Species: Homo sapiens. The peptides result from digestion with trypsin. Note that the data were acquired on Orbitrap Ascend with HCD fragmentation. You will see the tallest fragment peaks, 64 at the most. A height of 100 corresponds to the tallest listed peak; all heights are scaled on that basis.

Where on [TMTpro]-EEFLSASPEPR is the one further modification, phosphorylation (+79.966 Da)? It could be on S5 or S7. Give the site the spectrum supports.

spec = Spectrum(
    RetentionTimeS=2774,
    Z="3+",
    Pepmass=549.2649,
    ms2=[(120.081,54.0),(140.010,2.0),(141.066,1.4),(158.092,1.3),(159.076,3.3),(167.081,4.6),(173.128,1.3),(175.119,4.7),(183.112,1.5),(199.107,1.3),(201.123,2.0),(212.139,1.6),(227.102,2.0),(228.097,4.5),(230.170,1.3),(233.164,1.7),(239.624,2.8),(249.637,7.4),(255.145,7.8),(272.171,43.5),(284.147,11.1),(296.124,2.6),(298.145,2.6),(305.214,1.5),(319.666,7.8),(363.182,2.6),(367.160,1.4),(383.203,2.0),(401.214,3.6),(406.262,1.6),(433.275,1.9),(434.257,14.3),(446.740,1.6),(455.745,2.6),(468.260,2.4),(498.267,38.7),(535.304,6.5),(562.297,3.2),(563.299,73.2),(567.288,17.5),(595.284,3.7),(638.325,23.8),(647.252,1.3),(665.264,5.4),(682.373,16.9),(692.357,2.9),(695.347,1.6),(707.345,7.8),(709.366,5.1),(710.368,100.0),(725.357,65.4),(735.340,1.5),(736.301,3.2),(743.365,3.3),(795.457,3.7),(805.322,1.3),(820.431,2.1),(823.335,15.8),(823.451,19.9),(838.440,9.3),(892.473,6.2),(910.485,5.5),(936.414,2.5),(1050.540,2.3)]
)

A fit to y5 at 665.264, y6 at 736.301 and b5 at 910.485 is obtained with S7 and not with S5. site: S7 | peptide: [TMTpro]-EEFLSAS[Phospho]PEPR.

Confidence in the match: confident, 99%
Ions assigned: b3 710.368 | b2 563.299 | y7-H3PO4 725.357 | immonium F 120.081 | y2 272.171 | y4 498.267 | y6-H3PO4 638.325 | b4 823.451 | y5-H3PO4 567.288 | a3 682.373 | y7 823.335 | b1 434.257 | y5-H3PO4²⁺ 284.147 | y8-H3PO4 838.440 | y6-H3PO4²⁺ 319.666 | y2-NH3 255.145 | y4²⁺ 249.637 | a2 535.304 | b5-H2O 892.473 | b5 910.485 | y5 665.264 | y1 175.119 | a4 795.457 | y3 401.214 | int(SA) 159.076 | y6 736.301 | b3-H2O 692.357 | y7-H3PO4²⁺ 363.182 | y8 936.414 | b7-H3PO4 1050.540 | int(LS) 201.123 | y3-H2O 383.203 | int(PE) 227.102 | a1 406.262 | tag ion 305.214 | int(LS-H2O) 183.112 | int(SA-H2O) 141.066 | y5-H2O 647.252 | y1-NH3 158.092 | int(LS-CO) 173.128 | y7-H2O 805.322 | int(PE-CO) 199.107